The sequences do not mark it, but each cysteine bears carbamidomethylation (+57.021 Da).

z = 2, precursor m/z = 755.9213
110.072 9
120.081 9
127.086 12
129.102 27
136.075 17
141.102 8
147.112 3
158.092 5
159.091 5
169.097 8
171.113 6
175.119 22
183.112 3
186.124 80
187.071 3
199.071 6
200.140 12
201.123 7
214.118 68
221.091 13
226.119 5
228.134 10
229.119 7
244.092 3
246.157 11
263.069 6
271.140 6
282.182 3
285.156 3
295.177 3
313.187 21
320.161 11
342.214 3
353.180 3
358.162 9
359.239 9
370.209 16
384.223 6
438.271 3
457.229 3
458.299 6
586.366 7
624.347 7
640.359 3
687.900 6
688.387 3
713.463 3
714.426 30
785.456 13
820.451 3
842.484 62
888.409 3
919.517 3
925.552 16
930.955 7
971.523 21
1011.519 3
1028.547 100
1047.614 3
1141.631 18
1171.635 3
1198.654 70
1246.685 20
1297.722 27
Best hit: NVVGLGEGAGANILAR 99%
Elemental formula: C64H111N21O21; Calculated monoisotopic mass: 1509.8263 Da; Error: +1.1 ppm
Matched peaks: y1 +R at 175.12, y2 +A at 246.16, y3 +L at 359.24, y5 +NI at 586.37, y7 +GA at 714.43, y8 +A at 785.46, y9 +G at 842.48, y10 +E at 971.52, y11 +G at 1028.55, y12 +L at 1141.63, y13 +G at 1198.65, y14 +V at 1297.72, b2 +NV at 214.12, b3 +V at 313.19, b4 +G at 370.21, y1-NH3 at 158.09, y3-NH3 at 342.21, y11-NH3 at 1011.52, y14-H2O++ at 640.36, b3-H2O at 295.18, b4-NH3 at 353.18, a2 at 186.12, internal GL at 171.11, internal GE at 187.07, internal NI-CO at 200.14, internal NI at 228.13, internal GEG at 244.09

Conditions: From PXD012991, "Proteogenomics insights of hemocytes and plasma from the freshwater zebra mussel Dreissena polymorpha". Organism(s): Dreissena polymorpha. Protease for the digest: trypsin. Measured on Q Exactive.